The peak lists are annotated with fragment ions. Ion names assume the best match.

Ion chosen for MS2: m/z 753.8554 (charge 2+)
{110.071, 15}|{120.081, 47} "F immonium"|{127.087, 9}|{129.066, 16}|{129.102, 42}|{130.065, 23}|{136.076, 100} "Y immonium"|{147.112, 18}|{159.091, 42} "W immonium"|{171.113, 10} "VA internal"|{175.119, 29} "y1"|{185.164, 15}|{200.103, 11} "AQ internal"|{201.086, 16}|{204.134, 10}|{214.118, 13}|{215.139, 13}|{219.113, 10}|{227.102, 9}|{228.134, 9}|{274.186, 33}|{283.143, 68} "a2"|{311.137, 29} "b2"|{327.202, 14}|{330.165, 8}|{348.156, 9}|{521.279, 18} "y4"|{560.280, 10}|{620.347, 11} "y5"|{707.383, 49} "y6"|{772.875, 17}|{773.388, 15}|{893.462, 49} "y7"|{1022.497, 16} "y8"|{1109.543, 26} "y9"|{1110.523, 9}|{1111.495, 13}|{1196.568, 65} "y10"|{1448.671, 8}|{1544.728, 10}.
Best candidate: YFSSEWSVAQFR
ID confidence: almost certain, 99%
Modified residues: none
Molecular formula: C71H95N17O20
Calculated mass: 1505.6939 Da
Precursor error: +1.5 ppm
Share of listed intensity explained: 61%
Bonds covered: 8 of 11
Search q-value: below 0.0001
Neutral mass: 1505.696 Da

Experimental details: Taxonomy: Arabidopsis thaliana. The study asks which proteins are near the Arabidopsis FRIENDLY (FMT) protein during translation, using TurboID proximity labelling. Seedlings expressing Turbo-FMT or the Turbo-YFP control were labelled with biotin, with or without prior cycloheximide to block translation. Biotinylated proteins were purified and identified by LC-MS/MS. Conditions of this sample: material: seedlings; time: 8 days growth, 6 h biotin labelling; medium: liquid medium; extract: streptavidin-purified biotinylated proteins, on-bead trypsin digest. Peptides were generated by digestion with trypsin. Acquisition instrument: Q Exactive Plus.